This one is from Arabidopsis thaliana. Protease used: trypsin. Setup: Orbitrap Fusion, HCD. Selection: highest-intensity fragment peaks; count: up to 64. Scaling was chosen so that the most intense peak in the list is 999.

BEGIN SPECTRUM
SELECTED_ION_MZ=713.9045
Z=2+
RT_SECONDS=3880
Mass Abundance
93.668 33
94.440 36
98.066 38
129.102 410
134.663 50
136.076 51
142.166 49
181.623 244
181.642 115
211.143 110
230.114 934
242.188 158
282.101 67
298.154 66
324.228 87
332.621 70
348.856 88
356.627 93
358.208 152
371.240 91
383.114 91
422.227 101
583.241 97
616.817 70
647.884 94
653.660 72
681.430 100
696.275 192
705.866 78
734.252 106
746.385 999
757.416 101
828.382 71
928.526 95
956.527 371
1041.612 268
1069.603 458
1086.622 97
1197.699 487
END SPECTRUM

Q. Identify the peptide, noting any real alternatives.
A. TIRYPDPLIKPN, probability 0.99

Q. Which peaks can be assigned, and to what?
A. b6 = 746.385, y2 = 230.114, b10 = 1197.699, b9 = 1069.603, b8 = 956.527, a9 = 1041.612, internal-IK = 242.188, y3 = 358.208, internal-PL = 211.143, b7²⁺ = 422.227, y6 = 681.430, a8 = 928.526, b11²⁺ = 647.884, b3 = 371.240, internal-PLI = 324.228, immonium Y = 136.076